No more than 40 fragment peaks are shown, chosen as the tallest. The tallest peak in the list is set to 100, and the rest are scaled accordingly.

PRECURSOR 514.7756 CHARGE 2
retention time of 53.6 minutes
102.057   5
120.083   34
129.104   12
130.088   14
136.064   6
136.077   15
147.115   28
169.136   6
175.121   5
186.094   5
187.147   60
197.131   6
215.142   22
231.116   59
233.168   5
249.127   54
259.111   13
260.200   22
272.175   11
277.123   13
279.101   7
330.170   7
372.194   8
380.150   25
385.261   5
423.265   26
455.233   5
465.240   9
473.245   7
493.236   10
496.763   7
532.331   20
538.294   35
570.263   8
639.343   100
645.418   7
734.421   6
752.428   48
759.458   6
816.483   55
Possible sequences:
  EFLTDYLK, 99%
Modifications: none
Elemental formula: C49H73N9O15
Theoretical neutral mass: 1027.5226 Da
Precursor mass error: +13.6 ppm
Cleavages seen: 6 of 7
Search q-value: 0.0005
From protein: Thermonuclease family protein (RAK27_07500, A0AAW9JSK3)
Protein positions: 91-98
Taxon: Carnobacterium maltaromaticum
Neutral mass: 1027.537 Da
Fragment assignments:
102.06  a1
120.08  imm F
129.10  y1-18
130.09  y1-17
136.08  imm Y
147.12  y1
187.15  int LT-28
197.13  int LT-18
215.14  int LT
249.13  a2
259.11  b2-18
260.20  y2
277.12  b2
279.10  int DY
330.17  int LTD
372.19  b3-18
380.15  int TDY
423.27  y3
473.25  b4-18
493.24  int LTDY
538.29  y4
639.34  y5
734.42  y6-18
752.43  y6

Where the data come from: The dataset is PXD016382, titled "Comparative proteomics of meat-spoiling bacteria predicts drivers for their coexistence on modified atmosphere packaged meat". Conditions of this sample: material: bacterial cells; medium: meat simulation medium; time: exponential growth phase. Cleavage enzyme: trypsin. Fragmentation by HCD; spectra measured on Q Exactive HF-X.